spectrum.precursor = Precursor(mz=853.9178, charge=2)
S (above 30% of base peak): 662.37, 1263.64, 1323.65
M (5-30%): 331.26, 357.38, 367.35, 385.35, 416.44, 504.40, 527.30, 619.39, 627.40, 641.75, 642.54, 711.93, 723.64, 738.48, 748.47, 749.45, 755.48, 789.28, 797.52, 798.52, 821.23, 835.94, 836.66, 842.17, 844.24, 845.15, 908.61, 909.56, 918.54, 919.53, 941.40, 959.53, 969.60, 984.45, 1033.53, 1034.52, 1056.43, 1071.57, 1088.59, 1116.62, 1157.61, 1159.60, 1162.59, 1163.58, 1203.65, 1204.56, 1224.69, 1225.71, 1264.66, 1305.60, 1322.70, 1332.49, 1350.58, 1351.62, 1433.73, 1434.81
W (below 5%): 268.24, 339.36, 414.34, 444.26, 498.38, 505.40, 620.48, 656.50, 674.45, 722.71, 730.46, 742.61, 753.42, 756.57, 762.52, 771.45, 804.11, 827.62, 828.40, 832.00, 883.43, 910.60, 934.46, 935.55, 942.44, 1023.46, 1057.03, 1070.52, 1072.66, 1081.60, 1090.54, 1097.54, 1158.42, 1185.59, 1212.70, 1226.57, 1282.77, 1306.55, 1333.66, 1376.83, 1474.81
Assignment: LC[Carbamidomethyl]GLTEDAVEDFPKI - 0.99
Mods: carbamidomethylation on C2
Elemental formula: C75H119N17O26S
Theoretical neutral mass: 1705.8233 Da
Precursor neutral mass: 1705.821 Da
Ions assigned: 331.26: b3; 339.36: y3-H2O; 357.38: y3; 444.26: b4; 504.40: y4; 505.40: y4 M+1; 527.30: b5-H2O; 619.39: y5; 620.48: y5 M+1; 674.45: b6; 730.46: y6-H2O; 748.47: y6; 749.45: y6 M+1; 771.45: b7-H2O; 789.28: b7; 797.52: y14 2+; 845.15: parent-H2O 2+; 918.54: y8; 919.53: y8 M+1; 941.40: b9-H2O; 942.44: b9-H2O M+1; 959.53: b9; 1033.53: y9; 1034.52: y9 M+1; 1070.52: b10-H2O; 1088.59: b10; 1162.59: y10; 1163.58: y10 M+1; 1185.59: b11-H2O; 1203.65: b11; 1204.56: b11 M+1; 1263.64: y11; 1264.66: y11 M+1; 1350.58: b12; 1351.62: b12 M+1; 1376.83: y12; 1433.73: y13; 1434.81: y13 M+1

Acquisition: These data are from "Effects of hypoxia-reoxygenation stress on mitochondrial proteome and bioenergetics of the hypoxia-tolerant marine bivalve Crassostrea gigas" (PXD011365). Sample organism: Magallana gigas. Digestion of the proteins employed trypsin. Fragments were measured at unit resolution, so match them within 0.5 m/z.